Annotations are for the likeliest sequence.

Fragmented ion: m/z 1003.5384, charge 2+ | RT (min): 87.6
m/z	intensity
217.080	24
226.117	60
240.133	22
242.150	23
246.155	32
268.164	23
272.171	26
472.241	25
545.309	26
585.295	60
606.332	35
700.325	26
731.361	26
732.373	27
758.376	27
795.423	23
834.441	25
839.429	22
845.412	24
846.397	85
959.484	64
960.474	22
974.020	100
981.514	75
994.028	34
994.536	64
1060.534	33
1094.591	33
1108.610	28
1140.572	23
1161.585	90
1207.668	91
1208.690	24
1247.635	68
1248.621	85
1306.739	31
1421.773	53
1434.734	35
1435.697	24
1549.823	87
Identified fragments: none
Plausible peptides: no reliable match

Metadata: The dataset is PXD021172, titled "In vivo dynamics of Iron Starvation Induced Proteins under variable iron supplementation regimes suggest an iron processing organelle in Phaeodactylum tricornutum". The sample was prepared from Phaeodactylum tricornutum. Cleaved with trypsin. Acquired on Q Exactive Plus.